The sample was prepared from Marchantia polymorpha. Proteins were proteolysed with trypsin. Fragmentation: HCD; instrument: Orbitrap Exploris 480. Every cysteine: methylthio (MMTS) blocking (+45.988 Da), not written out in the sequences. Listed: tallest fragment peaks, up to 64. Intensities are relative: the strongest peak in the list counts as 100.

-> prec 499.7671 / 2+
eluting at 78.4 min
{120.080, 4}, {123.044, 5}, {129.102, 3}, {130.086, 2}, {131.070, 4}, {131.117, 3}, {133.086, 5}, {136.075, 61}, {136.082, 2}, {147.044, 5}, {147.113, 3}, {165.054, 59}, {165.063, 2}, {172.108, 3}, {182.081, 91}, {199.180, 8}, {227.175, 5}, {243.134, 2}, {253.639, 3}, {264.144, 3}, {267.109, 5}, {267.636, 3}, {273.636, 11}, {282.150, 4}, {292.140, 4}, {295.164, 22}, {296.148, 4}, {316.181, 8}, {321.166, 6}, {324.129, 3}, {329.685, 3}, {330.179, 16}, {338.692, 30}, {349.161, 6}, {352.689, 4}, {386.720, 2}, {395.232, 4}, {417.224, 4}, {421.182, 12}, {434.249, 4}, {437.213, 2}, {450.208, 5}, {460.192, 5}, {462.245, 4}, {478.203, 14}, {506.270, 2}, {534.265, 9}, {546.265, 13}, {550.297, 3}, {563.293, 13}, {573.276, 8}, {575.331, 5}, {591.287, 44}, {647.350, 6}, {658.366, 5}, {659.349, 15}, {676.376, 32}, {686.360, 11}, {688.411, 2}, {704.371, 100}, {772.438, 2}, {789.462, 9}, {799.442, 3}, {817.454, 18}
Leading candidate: GPGHELLLY
Certainty: confident
Runners-up: n/a
Theoretical neutral mass: 997.5233 Da | Mass error: -3.6 ppm | Explained intensity: 67% | From protein: pyruvate dehydrogenase (acetyl-transferring) (AXG93_1112s1030, A0A176WAH0) | Protein positions: 89-97 | Taxon: Marchantia polymorpha | Order taken from the database: G1-H4
Peaks accounted for: 182.081 = y1, 295.164 = y2, 349.161 = b4, 478.203 = b5, 591.287 = b6, 296.148 = b6^2, 704.371 = b7, 352.689 = b7^2, 817.454 = b8, 460.192 = b5-H2O, 573.276 = b6-H2O, 686.360 = b7-H2O, 799.442 = b8-H2O, 321.166 = a4, 450.208 = a5, 563.293 = a6, 676.376 = a7, 789.462 = a8, 199.180 = int(LL-CO), 227.175 = int(LL), 243.134 = int(EL), 267.109 = int(HE), 292.140 = int(PGH), 324.129 = int(GHE), 421.182 = int(PGHE), 437.213 = int(GHEL), 534.265 = int(PGHEL), 647.350 = int(PGHELL), 136.075 = imm Y